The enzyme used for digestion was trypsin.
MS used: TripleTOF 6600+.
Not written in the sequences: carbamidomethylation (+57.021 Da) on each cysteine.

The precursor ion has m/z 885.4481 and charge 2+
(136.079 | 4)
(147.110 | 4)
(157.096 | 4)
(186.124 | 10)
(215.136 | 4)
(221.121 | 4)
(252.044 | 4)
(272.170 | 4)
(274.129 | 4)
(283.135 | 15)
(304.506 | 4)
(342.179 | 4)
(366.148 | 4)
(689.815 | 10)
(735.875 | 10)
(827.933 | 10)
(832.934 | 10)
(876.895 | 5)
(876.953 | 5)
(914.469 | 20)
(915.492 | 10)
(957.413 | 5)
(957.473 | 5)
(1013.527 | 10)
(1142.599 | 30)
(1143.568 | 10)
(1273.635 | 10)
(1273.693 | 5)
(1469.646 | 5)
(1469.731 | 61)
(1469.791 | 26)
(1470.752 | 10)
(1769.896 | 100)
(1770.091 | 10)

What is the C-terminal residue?
R = arginine.

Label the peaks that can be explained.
{"y7": 914.469, "y8": 1013.527, "y9": 1142.599, "y10": 1273.635, "y12": 1469.731, "y14(2+)": 827.933, "b9": 957.473, "b3-H2O": 283.135, "p": 1769.896}

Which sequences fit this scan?
DGKPVMEVTSQFLYR
Match probability: 0.99

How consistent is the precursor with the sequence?
The m/z calculates to 885.4482, so the error is -0.1 ppm.